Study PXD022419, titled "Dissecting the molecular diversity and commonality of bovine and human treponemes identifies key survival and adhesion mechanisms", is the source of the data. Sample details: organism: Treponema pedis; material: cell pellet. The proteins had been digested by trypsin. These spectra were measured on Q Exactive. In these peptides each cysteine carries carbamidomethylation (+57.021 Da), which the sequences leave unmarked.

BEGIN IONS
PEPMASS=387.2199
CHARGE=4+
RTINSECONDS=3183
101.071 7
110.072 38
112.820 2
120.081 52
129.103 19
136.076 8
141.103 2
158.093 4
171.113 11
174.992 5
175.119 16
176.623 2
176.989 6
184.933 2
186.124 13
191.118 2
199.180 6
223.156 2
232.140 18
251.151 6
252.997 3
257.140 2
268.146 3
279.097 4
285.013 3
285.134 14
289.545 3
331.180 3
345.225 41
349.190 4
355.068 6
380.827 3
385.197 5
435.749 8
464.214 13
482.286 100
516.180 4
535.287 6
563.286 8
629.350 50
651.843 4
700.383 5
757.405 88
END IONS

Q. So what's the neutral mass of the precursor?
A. 1544.850 Da; that is (m/z − 1.00728) times 4.

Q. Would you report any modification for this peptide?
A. Nope.

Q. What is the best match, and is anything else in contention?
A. GKYDVLIGAFHLGR
Est. probability: 0.99
Alternatives: n/a

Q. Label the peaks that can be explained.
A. imm. H at 110.07, imm. F at 120.08, imm. Y at 136.08, y_1-NH3+ at 158.09, IG internal at 171.11, y_1+ at 175.12, b_2+ at 186.12, HL-CO internal at 223.16, y_2+ at 232.14, HL internal at 251.15, FH-CO internal at 257.14, YD internal at 279.10, FH internal at 285.13, b_3-H2O+ at 331.18, y_3+ at 345.23, b_3+ at 349.19, y_8++ at 435.75, b_4+ at 464.21, y_4+ at 482.29, a_5+ at 535.29, b_5+ at 563.29, y_5+ at 629.35, y_6+ at 700.38, y_7+ at 757.41

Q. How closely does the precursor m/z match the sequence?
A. theoretical_mz=387.2189; error=+2.7 ppm.

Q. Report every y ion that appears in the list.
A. y1, y2, y3, y4, y5, y6, y7 and y8.